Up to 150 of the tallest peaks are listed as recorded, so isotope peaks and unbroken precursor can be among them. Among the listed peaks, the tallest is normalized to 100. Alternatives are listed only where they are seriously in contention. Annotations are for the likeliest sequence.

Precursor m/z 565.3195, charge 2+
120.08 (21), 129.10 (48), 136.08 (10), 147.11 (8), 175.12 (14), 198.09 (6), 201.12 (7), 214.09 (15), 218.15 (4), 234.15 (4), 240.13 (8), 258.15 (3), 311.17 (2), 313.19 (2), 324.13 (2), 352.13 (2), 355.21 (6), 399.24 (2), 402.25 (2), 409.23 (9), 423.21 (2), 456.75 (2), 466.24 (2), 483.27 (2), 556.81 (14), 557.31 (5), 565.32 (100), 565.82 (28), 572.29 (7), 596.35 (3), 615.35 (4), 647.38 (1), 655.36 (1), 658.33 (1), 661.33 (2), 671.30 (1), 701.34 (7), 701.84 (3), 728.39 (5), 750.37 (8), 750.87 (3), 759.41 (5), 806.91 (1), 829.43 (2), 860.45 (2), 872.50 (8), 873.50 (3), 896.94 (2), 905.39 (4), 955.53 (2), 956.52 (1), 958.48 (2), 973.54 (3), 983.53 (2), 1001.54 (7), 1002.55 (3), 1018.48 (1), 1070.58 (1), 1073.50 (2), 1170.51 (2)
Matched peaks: y1-H2O (129.10), imm. Y (136.08), y1 (147.11), y2-NH3 (201.12), y2 (218.15), b2-H2O (240.13), b2 (258.15), y3 (355.21), b7++ (456.75), y4-NH3 (466.24), y4 (483.27), precursor-NH3++ (556.81), precursor-NH3++ isotope (557.31), precursor++ (565.32), precursor++ isotope (565.82), y5 (596.35), b5 (647.38), y6 (759.41), y7 (872.50), y7 isotope (873.50), b8 (983.53), y8 (1001.54), y8 isotope (1002.55)
Candidates:
* KELYIQHAK (prob. 0.99)
Elemental formula: C52H84N14O14 | Error: -4.2 ppm | Cleavages seen: 8 of 8 | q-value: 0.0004 | Organism: Homo sapiens | Peptide ends: one end was not made by the enzyme

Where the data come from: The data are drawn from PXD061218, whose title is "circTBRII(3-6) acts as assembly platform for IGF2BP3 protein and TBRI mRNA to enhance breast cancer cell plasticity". The sample was taken from Homo sapiens. Conditions of this sample: strain: MDA-MB-231; material: cell lysate; extract: RNA pull-down with biotinylated antisense probe, on-bead tryptic digest. Protease: trypsin. Fragment spectra were generated by HCD and measured on Orbitrap Exploris 480.